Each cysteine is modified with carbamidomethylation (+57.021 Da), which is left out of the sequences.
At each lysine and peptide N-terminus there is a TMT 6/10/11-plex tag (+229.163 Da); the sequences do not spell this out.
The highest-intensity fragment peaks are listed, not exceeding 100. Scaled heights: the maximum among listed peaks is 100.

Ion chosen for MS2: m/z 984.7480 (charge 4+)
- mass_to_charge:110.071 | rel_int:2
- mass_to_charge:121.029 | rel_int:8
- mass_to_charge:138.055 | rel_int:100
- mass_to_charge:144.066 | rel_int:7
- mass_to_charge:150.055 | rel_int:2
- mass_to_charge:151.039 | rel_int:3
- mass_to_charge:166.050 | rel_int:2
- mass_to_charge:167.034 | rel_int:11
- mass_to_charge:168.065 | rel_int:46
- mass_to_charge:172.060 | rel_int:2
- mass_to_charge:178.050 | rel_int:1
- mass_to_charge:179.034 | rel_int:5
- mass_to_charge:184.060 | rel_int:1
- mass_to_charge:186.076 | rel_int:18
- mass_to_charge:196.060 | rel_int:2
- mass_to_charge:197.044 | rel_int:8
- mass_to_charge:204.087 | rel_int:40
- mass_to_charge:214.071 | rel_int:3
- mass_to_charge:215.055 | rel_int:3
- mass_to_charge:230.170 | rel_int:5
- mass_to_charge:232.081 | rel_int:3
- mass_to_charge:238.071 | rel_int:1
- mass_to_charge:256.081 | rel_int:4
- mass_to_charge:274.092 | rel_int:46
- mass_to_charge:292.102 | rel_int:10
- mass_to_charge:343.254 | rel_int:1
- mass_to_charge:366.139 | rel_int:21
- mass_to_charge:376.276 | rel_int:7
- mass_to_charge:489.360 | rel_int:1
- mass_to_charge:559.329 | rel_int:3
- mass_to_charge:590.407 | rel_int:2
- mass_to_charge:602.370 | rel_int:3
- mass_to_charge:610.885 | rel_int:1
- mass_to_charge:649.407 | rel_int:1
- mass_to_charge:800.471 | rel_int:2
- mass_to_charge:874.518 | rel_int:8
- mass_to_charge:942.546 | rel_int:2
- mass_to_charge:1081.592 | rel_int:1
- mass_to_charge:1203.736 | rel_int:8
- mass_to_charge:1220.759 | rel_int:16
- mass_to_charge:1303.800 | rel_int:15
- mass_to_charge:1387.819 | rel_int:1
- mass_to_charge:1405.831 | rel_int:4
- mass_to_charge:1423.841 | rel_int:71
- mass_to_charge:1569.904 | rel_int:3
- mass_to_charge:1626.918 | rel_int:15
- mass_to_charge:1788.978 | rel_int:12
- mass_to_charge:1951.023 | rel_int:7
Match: TIDLGAAAHYTGDKASPDQNASTHT(ph)PQSSVK, outside chance, 20%; alternatively TIDLGAAAHYTGDKAS(ph)PDQNASTHTPQSSVK, outside chance, 15%; alternatively TIDLGAAAHY(ph)TGDKASPDQNASTHTPQSSVK, outside chance, 10%; alternatively none of these, uncertain, 55%
Observed mass: 3934.963 Da
Explained peaks (first sequence):
mz,ion
874.518,y6
376.276,y1
230.170,intact tag
559.329,b3
110.071,immonium H
942.546,b8
800.471,b6
649.407,y4

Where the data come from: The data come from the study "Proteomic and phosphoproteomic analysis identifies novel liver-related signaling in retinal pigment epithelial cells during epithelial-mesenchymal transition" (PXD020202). Origin (species): Homo sapiens. The study examines early signaling and protein abundance changes during epithelial-mesenchymal transition of human induced pluripotent stem cell-derived retinal pigment epithelium monolayers. EMT was induced by enzymatic dissociation or by co-treatment with TGF-beta and TNF-alpha, and the proteome and phosphoproteome were measured at 1 hour and 12 hours. Ten samples were multiplexed with TMT 10-plex. Recorded for this sample: strain: hiPSC-derived retinal pigment epithelium (from IMR-90 fibroblast iPSCs); material: cells. Enzymatic digestion was performed using trypsin. Which instrument? Q Exactive. Note that fragments of known charge are reported as if singly charged.